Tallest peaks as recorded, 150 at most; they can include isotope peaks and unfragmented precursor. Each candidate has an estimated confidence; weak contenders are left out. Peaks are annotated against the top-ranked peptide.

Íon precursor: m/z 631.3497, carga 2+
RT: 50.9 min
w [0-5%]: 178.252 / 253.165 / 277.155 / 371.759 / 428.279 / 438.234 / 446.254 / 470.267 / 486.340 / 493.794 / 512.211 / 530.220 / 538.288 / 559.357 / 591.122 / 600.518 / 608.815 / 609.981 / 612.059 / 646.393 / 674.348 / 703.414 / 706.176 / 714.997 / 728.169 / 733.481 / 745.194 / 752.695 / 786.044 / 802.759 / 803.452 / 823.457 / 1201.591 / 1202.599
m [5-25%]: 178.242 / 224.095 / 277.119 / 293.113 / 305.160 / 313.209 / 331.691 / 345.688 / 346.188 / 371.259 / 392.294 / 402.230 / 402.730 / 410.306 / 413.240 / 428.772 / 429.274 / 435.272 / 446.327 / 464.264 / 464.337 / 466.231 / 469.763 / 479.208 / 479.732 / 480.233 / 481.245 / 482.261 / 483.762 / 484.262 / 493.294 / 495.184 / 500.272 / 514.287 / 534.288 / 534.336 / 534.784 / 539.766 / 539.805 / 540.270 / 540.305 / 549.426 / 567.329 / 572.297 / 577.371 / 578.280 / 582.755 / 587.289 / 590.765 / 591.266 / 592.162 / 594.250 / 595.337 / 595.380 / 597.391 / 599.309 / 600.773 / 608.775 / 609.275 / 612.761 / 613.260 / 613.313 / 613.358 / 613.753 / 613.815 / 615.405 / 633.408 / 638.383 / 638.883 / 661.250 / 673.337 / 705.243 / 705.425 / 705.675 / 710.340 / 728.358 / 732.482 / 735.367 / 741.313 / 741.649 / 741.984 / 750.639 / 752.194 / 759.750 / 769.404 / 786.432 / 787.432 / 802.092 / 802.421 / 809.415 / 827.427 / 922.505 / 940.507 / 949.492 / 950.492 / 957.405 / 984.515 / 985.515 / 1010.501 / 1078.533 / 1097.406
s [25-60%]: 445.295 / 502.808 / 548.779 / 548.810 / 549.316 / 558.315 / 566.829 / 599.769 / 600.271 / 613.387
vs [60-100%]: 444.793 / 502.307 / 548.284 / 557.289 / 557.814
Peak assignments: 435.27 y3 +IRF, 534.34 y4 +V, 633.41 y5 +V, 732.48 y6 +V, 444.79 y7++ +R, 502.31 y8++ +D, 566.83 y9++ +E, 530.22 b4, 728.36 b6 +VV, 827.43 b7 +V, 940.51 b8 +I, 548.81 b9++ +R, 305.16 y2-NH3, 512.21 b4-H2O, 809.42 b7-H2O, 922.51 b8-H2O, 539.81 b9-H2O++, 445.30 y7++ isotope, 502.81 y8++ isotope, 540.31 b9-H2O++ isotope, 549.32 b9++ isotope, 567.33 y9++ isotope, 733.48 y6 isotope
ID: EEDRVVVIRF - secure
Molecular formula: C56H92N16O17 | Precursor mass error: +1.8 ppm | Share of listed intensity explained: 25% | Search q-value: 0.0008 | Organism: Homo sapiens

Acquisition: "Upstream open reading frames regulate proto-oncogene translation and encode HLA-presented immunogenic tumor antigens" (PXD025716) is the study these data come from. The sample was obtained from Homo sapiens. Sample conditions: material: CD34-enriched hematopoietic progenitor cells from mobilized blood; clinical group: benign (no hematological malignancy); extract: HLA class I peptides (W6/32 immunoaffinity); method: nano-LC-MS/MS, Orbitrap Fusion Lumos, CID, positive. Sample preparation did not include digestion with a protease. The experiment used CID for fragmentation.